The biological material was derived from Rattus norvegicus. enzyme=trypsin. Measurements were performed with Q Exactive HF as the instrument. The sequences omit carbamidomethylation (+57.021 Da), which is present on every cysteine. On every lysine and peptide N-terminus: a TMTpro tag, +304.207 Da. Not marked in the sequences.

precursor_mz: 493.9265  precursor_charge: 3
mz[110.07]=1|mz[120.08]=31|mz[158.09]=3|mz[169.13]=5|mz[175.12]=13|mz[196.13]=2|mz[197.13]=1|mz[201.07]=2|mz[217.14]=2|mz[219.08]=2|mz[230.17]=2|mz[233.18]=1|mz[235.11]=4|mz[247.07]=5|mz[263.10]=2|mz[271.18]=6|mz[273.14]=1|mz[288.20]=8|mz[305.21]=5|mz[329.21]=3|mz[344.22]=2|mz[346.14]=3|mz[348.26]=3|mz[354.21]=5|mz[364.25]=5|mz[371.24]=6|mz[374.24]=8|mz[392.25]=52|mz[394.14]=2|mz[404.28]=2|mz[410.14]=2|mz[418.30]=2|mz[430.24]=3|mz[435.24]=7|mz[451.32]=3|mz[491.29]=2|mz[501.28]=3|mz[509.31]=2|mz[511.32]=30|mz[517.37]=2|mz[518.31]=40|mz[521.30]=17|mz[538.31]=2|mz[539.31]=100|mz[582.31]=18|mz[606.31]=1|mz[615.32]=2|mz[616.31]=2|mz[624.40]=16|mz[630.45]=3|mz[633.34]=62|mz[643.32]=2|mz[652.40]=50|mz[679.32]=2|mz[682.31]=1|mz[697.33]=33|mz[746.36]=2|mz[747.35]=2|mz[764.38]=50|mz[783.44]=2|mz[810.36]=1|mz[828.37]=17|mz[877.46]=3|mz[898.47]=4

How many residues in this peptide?
Its length is 9 residues.

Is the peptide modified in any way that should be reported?
Yes, modified as follows: oxidation on M7.

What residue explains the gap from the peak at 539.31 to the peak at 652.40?
The match is leucine or isoleucine (L/I): gap 113.09, residue mass 113.08.

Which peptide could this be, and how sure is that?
{"SFLMDFM[+15.9949]LR": 0.99}

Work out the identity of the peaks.
539.31	b2
633.34	y5-CH4SO
392.25	b1
652.40	b3
764.38	y6-CH4SO
518.31	y4-CH4SO
697.33	y5
120.08	Imm-F
511.32	a2
582.31	y4
828.37	y6
521.30	b2-H2O
624.40	a3
175.12	y1
288.20	y2
435.24	y3
371.24	y3-CH4SO
271.18	y2-NH3
305.21	cleaved tag
364.25	a1
247.07	internal-MD
235.11	internal-DF-CO
898.47	b5
158.09	y1-NH3
877.46	y7-CH4SO
263.10	internal-DF
679.32	y5-H2O
394.14	internal-MDF
219.08	internal-MD-CO
783.44	b4
410.14	internal-DFM[+15.9949]
810.36	y6-H2O

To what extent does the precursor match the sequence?
The error is -0.6 ppm, given a calculated m/z of 493.9268.

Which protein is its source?
Atlastin-1 (Atl1, Q6PST4), residues 81 to 89; the same sequence is also encoded elsewhere (other genes: 1).